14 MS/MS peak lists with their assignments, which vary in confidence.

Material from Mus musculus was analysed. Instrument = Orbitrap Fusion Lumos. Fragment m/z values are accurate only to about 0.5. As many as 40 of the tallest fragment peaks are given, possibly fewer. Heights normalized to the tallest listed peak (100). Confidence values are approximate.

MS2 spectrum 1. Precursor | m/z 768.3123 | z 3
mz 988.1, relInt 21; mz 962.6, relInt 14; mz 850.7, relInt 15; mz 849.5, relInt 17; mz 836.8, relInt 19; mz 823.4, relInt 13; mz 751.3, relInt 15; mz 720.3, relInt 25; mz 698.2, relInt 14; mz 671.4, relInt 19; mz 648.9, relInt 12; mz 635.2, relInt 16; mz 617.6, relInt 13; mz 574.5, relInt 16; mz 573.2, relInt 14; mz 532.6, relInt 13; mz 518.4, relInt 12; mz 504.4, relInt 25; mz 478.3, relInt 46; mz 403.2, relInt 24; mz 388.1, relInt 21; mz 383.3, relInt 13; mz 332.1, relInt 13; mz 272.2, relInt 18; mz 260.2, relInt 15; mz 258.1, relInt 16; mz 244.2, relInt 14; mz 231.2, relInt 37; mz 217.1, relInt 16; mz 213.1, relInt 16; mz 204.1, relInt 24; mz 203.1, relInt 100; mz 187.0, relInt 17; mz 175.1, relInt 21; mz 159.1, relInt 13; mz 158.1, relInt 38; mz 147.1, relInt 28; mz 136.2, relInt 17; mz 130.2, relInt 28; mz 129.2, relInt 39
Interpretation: MVSSEGSTES[+79.9663]EHLEGMEAGQK
Confidence: 90%
What each peak is:
y1-H2O 129.2
y1 147.1
a2 203.1
b2-H2O 213.1
b2 231.2
y2-NH3 258.1
y3 or y6++ 332.1
y4 403.2
b6-H2O 573.2
b12++ 671.4
y12++ 698.2
y7 720.3
y8 849.5
y9 962.6
y19-H3PO4++ 988.1

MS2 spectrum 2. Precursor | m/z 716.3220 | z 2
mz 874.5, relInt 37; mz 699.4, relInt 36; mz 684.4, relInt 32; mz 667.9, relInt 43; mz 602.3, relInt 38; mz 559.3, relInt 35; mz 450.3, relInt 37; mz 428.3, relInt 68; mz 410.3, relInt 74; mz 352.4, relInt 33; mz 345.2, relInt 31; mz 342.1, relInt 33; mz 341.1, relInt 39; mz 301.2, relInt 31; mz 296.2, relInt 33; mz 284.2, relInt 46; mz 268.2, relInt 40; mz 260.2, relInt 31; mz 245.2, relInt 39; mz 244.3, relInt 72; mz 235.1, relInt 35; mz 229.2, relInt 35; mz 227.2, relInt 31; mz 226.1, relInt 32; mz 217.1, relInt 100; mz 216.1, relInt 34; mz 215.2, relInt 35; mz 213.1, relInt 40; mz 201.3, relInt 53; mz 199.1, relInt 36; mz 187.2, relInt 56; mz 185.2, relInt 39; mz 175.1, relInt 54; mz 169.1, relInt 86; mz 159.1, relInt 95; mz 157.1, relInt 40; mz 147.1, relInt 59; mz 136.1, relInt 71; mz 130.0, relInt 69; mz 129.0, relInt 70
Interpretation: IMNTFS[+79.9663]VMPSPK
Confidence: 75%
Runners-up: IMNT[+79.9663]FSVMPSPK 20%
What each peak is, taking the likeliest candidate:
y1 147.1
a2 217.1
y2-H2O 226.1
y2 244.3
y4 428.3
y5 559.3
y8-H3PO4 874.5

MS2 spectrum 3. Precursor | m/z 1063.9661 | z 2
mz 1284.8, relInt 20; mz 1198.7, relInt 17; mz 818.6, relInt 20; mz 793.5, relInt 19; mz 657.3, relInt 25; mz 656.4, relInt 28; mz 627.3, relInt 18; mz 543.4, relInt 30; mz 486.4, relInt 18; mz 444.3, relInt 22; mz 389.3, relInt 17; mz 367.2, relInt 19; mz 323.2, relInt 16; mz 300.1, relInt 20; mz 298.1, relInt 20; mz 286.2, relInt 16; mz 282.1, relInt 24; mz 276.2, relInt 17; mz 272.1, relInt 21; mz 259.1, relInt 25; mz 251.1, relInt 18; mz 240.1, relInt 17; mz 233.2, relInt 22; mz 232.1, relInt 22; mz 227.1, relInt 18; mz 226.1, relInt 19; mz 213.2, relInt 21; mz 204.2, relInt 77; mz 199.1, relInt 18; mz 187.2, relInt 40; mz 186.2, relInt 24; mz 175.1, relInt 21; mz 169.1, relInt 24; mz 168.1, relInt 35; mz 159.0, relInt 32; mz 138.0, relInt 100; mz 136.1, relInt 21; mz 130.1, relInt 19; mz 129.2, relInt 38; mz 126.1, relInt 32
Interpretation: not identified

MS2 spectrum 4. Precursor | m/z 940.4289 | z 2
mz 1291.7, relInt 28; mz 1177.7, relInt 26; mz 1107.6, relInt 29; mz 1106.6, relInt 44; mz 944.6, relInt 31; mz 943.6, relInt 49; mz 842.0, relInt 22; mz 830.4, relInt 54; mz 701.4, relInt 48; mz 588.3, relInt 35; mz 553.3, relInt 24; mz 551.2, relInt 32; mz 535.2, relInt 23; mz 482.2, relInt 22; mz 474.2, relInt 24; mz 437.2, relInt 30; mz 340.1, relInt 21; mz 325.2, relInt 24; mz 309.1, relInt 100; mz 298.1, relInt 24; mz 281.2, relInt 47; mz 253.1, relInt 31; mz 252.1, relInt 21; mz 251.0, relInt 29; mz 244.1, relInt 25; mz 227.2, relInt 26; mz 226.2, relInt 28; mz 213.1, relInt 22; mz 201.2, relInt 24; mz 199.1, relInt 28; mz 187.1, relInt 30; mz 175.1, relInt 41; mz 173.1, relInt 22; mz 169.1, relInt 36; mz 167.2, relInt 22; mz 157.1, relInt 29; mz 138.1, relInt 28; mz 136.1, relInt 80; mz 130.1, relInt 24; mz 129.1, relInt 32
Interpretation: QFEES[+79.9663]ELYALQERR isolated at M+2
Confidence: 95%
What each peak is:
Y immonium 136.1
y1 175.1
y4 588.3
b5 701.4
b6 830.4
b7 943.6
b7 isotope 944.6
b8 1106.6
b8 isotope 1107.6
b9 or y9 1177.7

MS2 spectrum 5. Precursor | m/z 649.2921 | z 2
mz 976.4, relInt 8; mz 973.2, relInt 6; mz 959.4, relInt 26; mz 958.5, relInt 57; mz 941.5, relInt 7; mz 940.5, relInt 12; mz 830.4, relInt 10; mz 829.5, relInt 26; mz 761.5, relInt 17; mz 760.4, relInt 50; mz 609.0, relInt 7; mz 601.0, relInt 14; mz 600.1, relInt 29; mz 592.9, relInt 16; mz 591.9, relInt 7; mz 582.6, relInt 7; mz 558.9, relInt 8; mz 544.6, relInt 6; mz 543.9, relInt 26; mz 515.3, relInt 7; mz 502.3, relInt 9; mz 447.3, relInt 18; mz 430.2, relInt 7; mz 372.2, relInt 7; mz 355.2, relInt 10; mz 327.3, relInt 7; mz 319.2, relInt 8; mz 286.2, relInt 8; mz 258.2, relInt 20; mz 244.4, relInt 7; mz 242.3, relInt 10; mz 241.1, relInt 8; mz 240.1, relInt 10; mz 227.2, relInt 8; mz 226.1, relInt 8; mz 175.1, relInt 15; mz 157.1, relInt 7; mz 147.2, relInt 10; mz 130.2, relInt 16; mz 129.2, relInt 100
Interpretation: IKES[+79.9663]PSEQGSR
Confidence: 99%
What each peak is:
y1-H2O 157.1
y1 175.1
b2 242.3
y3 319.2
y4-NH3 430.2
y4 447.3
y10-H3PO4++ 543.9
y10++ 592.9
y7 760.4
y7 isotope 761.5
y8-H3PO4 829.5
y8-H3PO4 isotope 830.4
y9-H3PO4 958.5
y9-H3PO4 isotope 959.4

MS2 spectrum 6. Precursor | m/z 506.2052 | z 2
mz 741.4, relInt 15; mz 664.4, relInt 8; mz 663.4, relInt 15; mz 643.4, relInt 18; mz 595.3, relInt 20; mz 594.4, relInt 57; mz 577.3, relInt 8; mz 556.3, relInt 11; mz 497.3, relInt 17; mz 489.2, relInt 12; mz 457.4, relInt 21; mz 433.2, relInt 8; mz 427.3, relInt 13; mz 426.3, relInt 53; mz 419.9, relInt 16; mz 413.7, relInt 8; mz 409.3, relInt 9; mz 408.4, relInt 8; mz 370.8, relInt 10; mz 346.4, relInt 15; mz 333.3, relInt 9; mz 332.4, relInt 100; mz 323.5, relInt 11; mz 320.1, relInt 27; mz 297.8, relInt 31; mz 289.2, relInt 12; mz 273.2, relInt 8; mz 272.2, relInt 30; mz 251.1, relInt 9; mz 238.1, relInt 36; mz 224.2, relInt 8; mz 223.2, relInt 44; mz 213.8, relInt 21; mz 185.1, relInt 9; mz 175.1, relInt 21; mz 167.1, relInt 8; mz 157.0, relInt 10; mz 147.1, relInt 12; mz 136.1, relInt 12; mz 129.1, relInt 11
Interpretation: SYS[+79.9663]PAHNR
Confidence: 99%
What each peak is:
Y immonium 136.1
y1-H2O 157.0
y1 175.1
a2 223.2
b2 251.1
y2-NH3 272.2
y2 289.2
y5++ 297.8
b3-H3PO4 320.1
y6-H3PO4++ 332.4
y3-H2O 408.4
y7-H3PO4++ 413.7
y3 426.3
y3 isotope 427.3
precursor-H3PO4++ 457.4
y4 497.3
y5-NH3 577.3
y5 594.4
y5 isotope 595.3
y6-H3PO4 663.4
y6-H3PO4 isotope 664.4

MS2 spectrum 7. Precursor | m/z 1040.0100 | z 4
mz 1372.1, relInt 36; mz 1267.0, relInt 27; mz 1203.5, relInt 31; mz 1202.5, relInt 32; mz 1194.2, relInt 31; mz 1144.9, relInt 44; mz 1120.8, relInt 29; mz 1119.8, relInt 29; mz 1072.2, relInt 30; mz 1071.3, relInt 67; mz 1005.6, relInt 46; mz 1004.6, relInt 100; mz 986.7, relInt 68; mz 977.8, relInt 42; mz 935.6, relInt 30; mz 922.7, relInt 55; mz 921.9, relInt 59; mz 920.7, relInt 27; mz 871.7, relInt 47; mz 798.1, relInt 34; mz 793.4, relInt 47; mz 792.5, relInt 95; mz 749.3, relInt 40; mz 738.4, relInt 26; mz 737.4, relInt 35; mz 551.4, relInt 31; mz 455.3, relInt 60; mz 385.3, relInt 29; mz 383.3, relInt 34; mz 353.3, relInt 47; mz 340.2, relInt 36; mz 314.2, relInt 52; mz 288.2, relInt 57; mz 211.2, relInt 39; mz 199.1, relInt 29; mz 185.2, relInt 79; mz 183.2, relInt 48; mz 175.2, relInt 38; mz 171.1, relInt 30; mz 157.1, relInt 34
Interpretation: unidentified

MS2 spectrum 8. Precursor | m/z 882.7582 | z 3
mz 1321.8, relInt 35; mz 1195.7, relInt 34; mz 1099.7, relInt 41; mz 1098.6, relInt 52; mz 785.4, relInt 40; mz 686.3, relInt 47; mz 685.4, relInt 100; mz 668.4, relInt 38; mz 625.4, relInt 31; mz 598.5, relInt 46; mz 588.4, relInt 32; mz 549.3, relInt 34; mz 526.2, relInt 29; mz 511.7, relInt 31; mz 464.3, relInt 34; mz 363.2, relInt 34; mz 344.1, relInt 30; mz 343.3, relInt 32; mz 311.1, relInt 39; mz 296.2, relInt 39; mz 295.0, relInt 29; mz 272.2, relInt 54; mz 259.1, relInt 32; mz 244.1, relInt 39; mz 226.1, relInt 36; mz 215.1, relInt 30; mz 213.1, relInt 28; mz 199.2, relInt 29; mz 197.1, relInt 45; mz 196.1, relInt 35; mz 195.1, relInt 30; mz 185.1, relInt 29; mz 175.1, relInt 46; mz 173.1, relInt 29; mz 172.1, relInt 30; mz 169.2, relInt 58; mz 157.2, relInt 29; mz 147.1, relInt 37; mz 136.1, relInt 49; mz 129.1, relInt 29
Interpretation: no confident match

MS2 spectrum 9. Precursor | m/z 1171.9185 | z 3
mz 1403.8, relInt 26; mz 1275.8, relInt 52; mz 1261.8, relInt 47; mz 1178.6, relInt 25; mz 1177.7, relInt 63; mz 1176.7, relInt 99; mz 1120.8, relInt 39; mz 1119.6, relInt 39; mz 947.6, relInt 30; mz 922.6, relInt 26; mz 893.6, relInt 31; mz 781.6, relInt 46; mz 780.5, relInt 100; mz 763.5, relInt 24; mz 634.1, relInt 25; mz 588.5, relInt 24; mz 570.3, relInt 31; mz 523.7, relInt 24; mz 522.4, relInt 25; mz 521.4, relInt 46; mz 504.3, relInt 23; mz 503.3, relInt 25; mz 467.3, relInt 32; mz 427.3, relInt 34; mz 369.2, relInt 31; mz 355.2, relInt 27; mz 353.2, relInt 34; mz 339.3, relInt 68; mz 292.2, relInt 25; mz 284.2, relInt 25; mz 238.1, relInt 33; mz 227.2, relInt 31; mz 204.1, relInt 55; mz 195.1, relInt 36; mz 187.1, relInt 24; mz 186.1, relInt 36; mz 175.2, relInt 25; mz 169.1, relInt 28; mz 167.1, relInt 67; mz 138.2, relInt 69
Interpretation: unassigned

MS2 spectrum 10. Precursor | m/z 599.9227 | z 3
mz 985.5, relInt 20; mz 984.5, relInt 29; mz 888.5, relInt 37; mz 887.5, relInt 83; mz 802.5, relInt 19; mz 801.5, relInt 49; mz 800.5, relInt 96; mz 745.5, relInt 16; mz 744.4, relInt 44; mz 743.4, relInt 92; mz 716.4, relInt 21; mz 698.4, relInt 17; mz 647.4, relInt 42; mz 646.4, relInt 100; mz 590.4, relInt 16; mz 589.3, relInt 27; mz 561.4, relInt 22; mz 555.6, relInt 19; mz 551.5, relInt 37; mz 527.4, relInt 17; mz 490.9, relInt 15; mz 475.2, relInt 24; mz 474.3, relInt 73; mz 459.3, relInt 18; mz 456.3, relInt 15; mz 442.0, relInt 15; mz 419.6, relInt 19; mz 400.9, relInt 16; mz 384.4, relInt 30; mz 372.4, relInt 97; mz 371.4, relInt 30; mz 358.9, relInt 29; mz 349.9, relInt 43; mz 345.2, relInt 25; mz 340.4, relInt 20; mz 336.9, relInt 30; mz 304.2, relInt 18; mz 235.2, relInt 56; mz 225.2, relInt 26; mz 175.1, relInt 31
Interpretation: HPSHSTS[+79.9663]PSGPGDEVAR
Confidence: 60%
Runners-up: HPS[+79.9663]HSTSPSGPGDEVAR 15%; HPSHS[+79.9663]TSPSGPGDEVAR 15%; HPSHST[+79.9663]SPSGPGDEVAR 10%
What each peak is, taking the likeliest candidate:
y1 175.1
b2 235.2
b3-H2O 304.2
y3 345.2
b7-H3PO4++ 358.9
y7++ 372.4
y8++ 400.9
b8++ or y4-H2O 456.3
b4 459.3
y4 474.3
y4 isotope 475.2
b9-H2O++ 490.9
y11-H3PO4++ 527.4
y5 589.3
y6 646.4
b7-H3PO4 716.4
y7 743.4
y7 isotope 744.4
y8 800.5
y8 isotope 801.5
y9 887.5
y9 isotope 888.5
y10 984.5
y10 isotope 985.5

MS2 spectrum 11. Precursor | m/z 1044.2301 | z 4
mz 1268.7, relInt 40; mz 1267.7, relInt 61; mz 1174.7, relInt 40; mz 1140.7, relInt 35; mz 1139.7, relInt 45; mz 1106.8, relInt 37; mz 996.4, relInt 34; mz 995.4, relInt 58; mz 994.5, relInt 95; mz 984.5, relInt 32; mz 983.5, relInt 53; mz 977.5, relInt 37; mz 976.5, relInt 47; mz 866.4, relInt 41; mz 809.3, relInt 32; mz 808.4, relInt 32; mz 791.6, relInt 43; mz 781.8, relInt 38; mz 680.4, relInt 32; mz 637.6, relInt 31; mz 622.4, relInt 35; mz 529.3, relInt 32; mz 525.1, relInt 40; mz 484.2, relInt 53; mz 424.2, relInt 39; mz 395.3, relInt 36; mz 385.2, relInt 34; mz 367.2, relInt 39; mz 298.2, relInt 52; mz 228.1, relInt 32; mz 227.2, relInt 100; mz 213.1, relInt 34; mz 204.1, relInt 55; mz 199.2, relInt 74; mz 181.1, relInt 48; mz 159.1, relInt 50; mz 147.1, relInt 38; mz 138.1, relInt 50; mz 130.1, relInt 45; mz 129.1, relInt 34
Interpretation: no reliable match

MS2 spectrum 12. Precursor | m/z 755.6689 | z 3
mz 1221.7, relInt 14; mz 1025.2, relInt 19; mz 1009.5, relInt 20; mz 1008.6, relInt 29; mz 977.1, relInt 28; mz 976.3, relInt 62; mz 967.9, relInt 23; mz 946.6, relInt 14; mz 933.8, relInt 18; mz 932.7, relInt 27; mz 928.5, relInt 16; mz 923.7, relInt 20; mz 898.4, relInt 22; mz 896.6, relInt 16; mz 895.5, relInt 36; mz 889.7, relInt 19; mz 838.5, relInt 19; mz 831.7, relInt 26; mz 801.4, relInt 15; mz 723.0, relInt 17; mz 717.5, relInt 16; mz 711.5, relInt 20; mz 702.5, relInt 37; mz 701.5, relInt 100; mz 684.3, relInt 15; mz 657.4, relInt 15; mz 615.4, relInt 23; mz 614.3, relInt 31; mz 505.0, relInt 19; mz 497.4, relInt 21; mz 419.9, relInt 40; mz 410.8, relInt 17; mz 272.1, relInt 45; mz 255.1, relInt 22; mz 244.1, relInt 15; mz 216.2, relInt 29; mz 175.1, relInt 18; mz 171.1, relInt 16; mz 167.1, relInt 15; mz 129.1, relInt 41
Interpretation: no peptide assigned

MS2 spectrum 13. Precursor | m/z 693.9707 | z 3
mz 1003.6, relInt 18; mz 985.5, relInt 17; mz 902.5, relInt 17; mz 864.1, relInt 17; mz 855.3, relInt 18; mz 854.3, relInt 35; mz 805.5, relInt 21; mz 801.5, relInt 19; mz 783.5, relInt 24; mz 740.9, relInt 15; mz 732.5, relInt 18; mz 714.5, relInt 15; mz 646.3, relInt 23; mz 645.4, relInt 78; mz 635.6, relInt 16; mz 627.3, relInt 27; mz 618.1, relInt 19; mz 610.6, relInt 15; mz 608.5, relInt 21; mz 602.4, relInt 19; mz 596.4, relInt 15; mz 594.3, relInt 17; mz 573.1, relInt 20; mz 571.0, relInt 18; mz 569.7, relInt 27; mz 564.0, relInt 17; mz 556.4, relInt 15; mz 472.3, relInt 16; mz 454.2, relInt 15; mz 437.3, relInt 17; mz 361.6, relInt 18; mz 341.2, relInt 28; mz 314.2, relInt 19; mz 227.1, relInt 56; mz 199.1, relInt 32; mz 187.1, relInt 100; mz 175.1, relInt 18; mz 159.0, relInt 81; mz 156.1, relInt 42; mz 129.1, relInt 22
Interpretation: unassigned

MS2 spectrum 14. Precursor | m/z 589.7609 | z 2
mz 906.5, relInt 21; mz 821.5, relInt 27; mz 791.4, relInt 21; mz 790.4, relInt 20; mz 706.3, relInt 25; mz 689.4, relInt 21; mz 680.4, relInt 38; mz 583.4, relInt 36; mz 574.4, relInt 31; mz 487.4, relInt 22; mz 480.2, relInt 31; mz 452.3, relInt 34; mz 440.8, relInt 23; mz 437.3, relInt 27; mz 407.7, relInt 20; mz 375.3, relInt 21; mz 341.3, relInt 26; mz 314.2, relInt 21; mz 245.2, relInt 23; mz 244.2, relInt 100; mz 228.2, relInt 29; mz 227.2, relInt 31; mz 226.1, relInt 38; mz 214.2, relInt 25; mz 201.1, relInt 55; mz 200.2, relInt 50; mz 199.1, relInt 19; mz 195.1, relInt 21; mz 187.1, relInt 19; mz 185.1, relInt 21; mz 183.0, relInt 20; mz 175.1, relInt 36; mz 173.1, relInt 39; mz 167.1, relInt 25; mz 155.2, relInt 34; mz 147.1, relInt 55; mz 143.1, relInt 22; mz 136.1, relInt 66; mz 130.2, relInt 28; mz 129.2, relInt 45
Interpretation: EAMS[+79.9663]PPEIPK
Confidence: 99%
What each peak is:
y1-H2O 129.2
y1 147.1
a2 173.1
b2-H2O 183.0
b2 201.1
y2-H2O 226.1
y2 244.2
b3-H2O 314.2
y7-H3PO4++ 375.3
y8-H3PO4++ 440.8
y5 583.4
y6 680.4